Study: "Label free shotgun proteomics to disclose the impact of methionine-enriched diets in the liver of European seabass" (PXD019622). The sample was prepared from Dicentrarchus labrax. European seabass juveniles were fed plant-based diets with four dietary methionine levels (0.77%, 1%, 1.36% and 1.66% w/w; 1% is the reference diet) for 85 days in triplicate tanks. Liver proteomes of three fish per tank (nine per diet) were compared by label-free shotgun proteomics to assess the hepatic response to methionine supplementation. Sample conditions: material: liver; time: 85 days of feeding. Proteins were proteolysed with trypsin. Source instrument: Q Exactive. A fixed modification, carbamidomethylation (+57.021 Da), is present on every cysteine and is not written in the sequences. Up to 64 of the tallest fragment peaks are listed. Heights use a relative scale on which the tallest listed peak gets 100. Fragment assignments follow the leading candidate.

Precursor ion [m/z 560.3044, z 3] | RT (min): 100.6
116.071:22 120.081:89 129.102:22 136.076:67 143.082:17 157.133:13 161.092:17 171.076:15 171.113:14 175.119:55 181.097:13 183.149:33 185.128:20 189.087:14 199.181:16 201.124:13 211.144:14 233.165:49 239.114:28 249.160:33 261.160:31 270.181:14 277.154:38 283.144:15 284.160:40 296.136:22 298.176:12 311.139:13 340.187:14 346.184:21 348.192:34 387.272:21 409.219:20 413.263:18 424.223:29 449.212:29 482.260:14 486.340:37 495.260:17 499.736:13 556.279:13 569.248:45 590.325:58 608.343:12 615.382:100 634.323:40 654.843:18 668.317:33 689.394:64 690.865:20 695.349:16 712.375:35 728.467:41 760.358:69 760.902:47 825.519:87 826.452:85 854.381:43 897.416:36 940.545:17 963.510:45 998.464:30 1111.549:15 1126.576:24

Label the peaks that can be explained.
175.119 = y1, 239.114 = b2, 296.136 = b3, 340.187 = int PLE, 387.272 = y3, 409.219 = b4, 413.263 = y7^2, 486.340 = y4, 569.248 = b5, 615.382 = y5, 668.317 = b6, 728.467 = y6, 825.519 = y7, 854.381 = b8, 940.545 = y8

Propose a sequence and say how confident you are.
THGICVADPLEVIVR (0.99)

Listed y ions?
y1, y3, y4, y5, y6, y7 and y8.